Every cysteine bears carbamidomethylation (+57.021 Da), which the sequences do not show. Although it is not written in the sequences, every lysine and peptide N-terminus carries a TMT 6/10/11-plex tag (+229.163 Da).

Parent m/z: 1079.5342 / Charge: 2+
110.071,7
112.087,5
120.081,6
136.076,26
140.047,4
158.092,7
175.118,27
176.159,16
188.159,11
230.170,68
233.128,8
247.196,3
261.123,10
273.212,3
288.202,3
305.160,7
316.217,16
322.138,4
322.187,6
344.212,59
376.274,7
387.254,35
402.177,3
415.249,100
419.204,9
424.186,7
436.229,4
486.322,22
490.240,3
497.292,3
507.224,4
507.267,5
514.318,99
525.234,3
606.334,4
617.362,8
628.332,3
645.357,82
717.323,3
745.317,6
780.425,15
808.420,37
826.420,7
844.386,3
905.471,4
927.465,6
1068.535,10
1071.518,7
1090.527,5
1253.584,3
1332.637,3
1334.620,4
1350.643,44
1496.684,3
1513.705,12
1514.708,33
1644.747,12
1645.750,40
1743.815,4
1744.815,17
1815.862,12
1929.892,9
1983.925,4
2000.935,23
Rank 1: NAVMYPYYTGYVANFR
Chance of being right: 0.99
PTMs: only the fixed ones
Formula: C99[13C]4H145N22[15N]O26S
Calculated monoisotopic mass: 2157.0556 Da
Mass error: -0.8 ppm
Source protein: Peptidase metallopeptidase domain-containing protein (NEMVEDRAFT_v1g82725, A7RIQ1)
Location: 193-208
Taxon: Nematostella vectensis
Neutral mass: 2157.054 Da
Annotated peaks: 112.087 is imm. R-NH3, 120.081 is imm. F, 136.076 is imm. Y, 158.092 is y1-NH3+, 175.118 is y1+, 230.170 is whole tag, 233.128 is internal YP-CO, 261.123 is internal YP, 305.160 is y2-NH3+, 316.217 is a1+, 322.138 is internal YTG, 322.187 is y2+, 344.212 is b1+, 387.254 is a2+, 415.249 is b2+, 419.204 is y3-NH3+, 424.186 is internal YPY, 436.229 is y3+, 486.322 is a3+, 490.240 is y4-NH3+, 497.292 is b3-NH3+, 507.267 is y4+, 514.318 is b3+, 525.234 is internal PYYT, 606.334 is y5+, 617.362 is a4+, 628.332 is b4-NH3+, 645.357 is b4+, 745.317 is internal PYYTGY, 780.425 is a5+, 808.420 is b5+, 826.420 is y7+, 905.471 is b6+, 927.465 is y8+, 1068.535 is b7+, 1090.527 is y9+, 1253.584 is y10+, 1332.637 is b9+, 1350.643 is y11+, 1496.684 is y12-NH3+, 1513.705 is y12+, 1644.747 is y13+, 1743.815 is y14+

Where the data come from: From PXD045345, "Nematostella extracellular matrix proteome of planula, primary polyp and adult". The sample is from Nematostella vectensis. Conditions of this sample: material: decellularized mesoglea (extracellular matrix). Protease: trypsin. The instrument was Q Exactive.